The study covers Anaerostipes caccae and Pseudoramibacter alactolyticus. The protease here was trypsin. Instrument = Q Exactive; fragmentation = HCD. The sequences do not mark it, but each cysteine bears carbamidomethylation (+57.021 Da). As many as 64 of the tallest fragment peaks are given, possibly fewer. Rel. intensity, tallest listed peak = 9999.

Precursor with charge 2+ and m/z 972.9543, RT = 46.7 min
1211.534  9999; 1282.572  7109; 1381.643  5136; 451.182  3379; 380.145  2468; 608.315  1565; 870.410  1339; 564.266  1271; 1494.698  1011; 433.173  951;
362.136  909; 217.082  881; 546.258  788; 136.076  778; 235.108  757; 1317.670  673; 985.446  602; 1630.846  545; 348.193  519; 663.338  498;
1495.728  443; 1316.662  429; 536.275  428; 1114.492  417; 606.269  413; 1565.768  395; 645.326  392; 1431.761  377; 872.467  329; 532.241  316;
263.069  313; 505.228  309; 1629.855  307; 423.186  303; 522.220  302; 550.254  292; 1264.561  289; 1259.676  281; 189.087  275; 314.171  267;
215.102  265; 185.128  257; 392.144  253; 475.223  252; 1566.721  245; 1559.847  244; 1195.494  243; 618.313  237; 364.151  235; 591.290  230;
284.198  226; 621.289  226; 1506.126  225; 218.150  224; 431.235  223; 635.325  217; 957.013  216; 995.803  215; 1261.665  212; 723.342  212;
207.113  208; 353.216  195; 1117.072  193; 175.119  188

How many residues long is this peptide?
The peptide has 17 residues.

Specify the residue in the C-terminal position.
R, arginine.

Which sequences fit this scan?
SEYAIVAPEDFDQSAFR
Probability: 0.99

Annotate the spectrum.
[(175.119, "y1"), (608.315, "y5"), (723.342, "y6"), (870.410, "y7"), (985.446, "y8"), (1211.534, "y10"), (606.269, "y10 2+"), (1282.572, "y11"), (1381.643, "y12"), (1565.768, "y14"), (217.082, "b2"), (380.145, "b3"), (451.182, "b4"), (564.266, "b5"), (663.338, "b6"), (591.290, "y5-NH3"), (1264.561, "y11-H2O"), (362.136, "b3-H2O"), (433.173, "b4-H2O"), (546.258, "b5-H2O"), (645.326, "b6-H2O"), (189.087, "a2"), (423.186, "a4"), (536.275, "a5"), (185.128, "AI internal"), (207.113, "YA-CO internal"), (235.108, "YA internal"), (284.198, "AIV internal"), (348.193, "YAI internal"), (364.151, "EYA internal"), (392.144, "EDF internal"), (136.076, "Imm-Y")]